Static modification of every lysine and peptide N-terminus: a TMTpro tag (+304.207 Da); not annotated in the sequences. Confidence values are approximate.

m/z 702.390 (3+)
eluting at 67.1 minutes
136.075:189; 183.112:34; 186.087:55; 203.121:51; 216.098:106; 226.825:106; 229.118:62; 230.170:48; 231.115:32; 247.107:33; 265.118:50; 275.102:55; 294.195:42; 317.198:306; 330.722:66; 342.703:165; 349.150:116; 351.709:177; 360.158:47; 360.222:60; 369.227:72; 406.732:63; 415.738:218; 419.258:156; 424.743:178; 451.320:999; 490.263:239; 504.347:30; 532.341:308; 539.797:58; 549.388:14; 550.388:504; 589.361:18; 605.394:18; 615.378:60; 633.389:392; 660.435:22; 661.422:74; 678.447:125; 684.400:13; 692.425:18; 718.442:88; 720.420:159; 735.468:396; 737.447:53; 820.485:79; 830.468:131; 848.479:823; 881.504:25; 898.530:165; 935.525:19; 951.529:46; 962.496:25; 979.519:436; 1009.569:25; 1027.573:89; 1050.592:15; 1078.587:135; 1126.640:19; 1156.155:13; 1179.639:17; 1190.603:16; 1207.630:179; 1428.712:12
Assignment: NLTSQMVEYGQVK
Reliability: 99%
Competing matches: none close
Elemental formula: C80[13C]14H155N19[15N]4O28S; Calculated mass: 2104.1484 Da; Matched intensity: 75%; Cleavages seen: 12 of 12; Measured neutral mass: 2104.148 Da
Labelled peaks:
136.08	immonium Y
186.09	int. GQ
203.12	int. MV-CO
216.10	int. SQ
229.12	int. VE
231.12	int. MV
349.15	int. YGQ
360.16	int. MVE
419.26	b1
451.32	y1
504.35	a2
532.34	b2
550.39	y2
605.39	a3
615.38	b3-H2O
633.39	b3
660.44	y3-H2O
661.42	y3-NH3
678.45	y3
692.43	a4
718.44	y4-NH3
720.42	b4
735.47	y4
820.49	a5
830.47	b5-H2O
848.48	b5
881.50	y5-NH3
898.53	y5
951.53	a6
962.50	b6-NH3
979.52	b6
1009.57	y6-H2O
1027.57	y6
1050.59	a7
1078.59	b7
1126.64	y7
1179.64	a8
1190.60	b8-NH3
1207.63	b8

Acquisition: Protease for the digest: trypsin. Instrument for these spectra: Orbitrap Fusion Lumos.